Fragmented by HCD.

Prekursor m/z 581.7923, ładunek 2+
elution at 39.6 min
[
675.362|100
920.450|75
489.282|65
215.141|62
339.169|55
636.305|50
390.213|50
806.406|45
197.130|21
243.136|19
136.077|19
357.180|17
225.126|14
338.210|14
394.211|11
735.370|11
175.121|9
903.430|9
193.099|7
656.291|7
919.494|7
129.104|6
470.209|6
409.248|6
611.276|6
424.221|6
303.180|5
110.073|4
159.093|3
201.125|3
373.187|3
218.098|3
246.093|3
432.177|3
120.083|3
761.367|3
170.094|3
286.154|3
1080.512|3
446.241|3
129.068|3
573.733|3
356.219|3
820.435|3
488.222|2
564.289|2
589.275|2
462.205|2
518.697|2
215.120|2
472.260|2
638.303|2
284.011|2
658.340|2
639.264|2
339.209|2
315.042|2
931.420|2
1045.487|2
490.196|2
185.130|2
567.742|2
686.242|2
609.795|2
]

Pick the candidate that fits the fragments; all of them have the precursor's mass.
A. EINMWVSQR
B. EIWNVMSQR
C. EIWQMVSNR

A, sequence EINMWVSQR.

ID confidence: 99%
Annotated peaks:
y5: 675.362
y7: 920.450
y4: 489.282
a2: 215.141
b3-H2O: 339.169
y3: 390.213
y6: 806.406
b2: 243.136
b3: 357.180
b2-H2O: 225.126
y1: 175.121
y7-NH3: 903.430
b5-H2O: 656.291
b4-H2O: 470.209
y2: 303.180
Imm-W: 159.093
y3-NH3: 373.187
NM-CO internal: 218.098
NM internal: 246.093
NMW internal: 432.177
y2-NH3: 286.154
b4: 488.222
y4-NH3: 472.260
y5-NH3: 658.340